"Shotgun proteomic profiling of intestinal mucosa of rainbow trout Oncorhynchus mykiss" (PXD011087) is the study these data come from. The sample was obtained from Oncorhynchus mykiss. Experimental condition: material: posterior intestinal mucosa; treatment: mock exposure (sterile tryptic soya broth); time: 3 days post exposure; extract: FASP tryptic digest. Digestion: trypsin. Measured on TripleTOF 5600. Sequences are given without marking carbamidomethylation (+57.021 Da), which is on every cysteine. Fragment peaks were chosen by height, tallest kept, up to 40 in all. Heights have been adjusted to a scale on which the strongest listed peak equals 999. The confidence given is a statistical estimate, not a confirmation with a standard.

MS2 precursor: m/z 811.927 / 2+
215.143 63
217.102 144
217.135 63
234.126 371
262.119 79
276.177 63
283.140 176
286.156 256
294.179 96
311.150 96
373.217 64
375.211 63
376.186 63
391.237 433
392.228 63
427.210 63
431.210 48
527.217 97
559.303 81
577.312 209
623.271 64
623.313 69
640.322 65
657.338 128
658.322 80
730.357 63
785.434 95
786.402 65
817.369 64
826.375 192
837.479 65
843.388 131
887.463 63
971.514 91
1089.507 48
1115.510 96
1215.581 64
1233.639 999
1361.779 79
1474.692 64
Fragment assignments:
294.179 → y2+ +FK
391.237 → y3+ +P
577.312 → y4+ +W
837.479 → y6+ +FL
1233.639 → y10+
262.119 → b2+ +NF
786.402 → b7+
559.303 → y4-H2O+
1215.581 → b10-NH3+
730.357 → b12-NH3++
234.126 → a2+
283.140 → internal-PAN
431.210 → internal-WPF
657.338 → internal-PANNFL
Sequence: NFKPANNFLWPFK (confidence 99%)
Share of listed intensity explained: 56% | Cleavages seen: 6 of 12 | Observed mass: 1621.839 Da | Order taken from the database: N1-F2, P4-N7, F8-L9, F12-K13